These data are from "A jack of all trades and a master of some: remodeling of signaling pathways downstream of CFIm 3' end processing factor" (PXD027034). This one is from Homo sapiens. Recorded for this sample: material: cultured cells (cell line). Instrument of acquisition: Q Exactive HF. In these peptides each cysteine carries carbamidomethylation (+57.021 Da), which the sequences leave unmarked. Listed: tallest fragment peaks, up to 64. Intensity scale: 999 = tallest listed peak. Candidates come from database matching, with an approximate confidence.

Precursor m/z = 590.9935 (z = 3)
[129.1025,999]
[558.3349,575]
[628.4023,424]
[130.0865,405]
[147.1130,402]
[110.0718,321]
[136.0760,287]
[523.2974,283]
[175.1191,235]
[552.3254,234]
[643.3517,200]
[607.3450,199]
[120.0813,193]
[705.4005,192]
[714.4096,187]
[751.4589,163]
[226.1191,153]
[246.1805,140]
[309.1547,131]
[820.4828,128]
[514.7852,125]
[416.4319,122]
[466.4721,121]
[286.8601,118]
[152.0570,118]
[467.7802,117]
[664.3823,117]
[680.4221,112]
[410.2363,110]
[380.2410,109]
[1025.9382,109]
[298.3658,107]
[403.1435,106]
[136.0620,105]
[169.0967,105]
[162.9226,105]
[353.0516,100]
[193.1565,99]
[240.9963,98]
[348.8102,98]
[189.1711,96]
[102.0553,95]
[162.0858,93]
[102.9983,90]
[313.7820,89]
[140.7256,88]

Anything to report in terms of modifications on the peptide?
Yes, specifically phosphorylation on S9.

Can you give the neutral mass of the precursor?
Mass (neutral) 1769.959 Da, computed as (m/z − 1.00728) × 3.

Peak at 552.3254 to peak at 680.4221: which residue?
Gap 128.0967: lysine (K), residue mass 128.0950.

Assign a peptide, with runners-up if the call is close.
1. LGRGPAKAS[+79.9663]PQPALTVK - 99%

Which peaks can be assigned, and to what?
129.1025: y1-H2O
130.0865: y1-NH3
147.1130: y1
226.1191: internal GPA
246.1805: y2
410.2363: internal QPAL
523.2974: b11-H3PO4(2+)
552.3254: b6
558.3349: precursor-H3PO4(3+)
607.3450: b13-H3PO4(2+)
628.4023: y6
680.4221: b7
714.4096: b15-H3PO4(2+)
751.4589: b8
820.4828: b9-H3PO4